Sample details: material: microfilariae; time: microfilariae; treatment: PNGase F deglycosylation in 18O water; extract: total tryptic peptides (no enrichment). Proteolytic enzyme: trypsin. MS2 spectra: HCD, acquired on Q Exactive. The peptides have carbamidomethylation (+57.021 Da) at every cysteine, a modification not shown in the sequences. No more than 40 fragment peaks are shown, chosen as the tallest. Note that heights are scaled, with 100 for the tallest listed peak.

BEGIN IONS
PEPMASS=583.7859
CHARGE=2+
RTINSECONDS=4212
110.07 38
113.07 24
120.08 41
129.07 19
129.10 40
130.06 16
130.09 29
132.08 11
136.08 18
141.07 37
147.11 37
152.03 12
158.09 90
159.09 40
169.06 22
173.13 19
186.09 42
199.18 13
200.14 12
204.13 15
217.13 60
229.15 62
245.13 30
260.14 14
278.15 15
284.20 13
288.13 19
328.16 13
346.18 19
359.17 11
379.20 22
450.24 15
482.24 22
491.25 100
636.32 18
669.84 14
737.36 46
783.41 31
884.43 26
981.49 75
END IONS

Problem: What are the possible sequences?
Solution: NAPFTWATMK (confidence 0.99)

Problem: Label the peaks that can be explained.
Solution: y8^2+ (491.25); a2 (158.09); y8 (981.49); int. PF-28 (217.13); y6 (737.36); b2 (186.09); imm(F) (120.08); y1-18 (129.10); imm(W) (159.09); y1 (147.11); int. PF (245.13); y1-17 (130.09); y7 (884.43); b2-17 (169.06); y3 (379.20); y8-18^2+ (482.24); int. TW (288.13); int. PFT (346.18); y5 (636.32); y2 (278.15); y4 (450.24); int. TW-28 (260.14); int. PFT-18 (328.16); int. TWA (359.17)

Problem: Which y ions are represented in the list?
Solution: y1, y2, y3, y4, y5, y6, y7 and y8.